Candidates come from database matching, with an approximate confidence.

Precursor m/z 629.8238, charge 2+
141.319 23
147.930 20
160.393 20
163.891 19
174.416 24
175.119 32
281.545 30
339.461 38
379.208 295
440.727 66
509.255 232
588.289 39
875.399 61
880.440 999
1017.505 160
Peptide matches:
1) LQHPQQQHSR	very likely
Modified residues: none | Elemental formula: C52H83N21O16 | Theoretical neutral mass: 1257.6327 Da | Matched intensity: 87% | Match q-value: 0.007 | Neutral mass: 1257.633 Da
Fragment ions: 175.119 is y1+, 379.208 is b3+, 440.727 is y7++, 509.255 is y8++, 880.440 is y7+, 1017.505 is y8+

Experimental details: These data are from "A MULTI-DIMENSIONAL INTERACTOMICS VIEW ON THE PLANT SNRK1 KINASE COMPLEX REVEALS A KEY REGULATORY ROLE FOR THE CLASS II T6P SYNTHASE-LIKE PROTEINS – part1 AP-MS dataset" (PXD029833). The sample is from Arabidopsis thaliana. Proteins were digested with trypsin.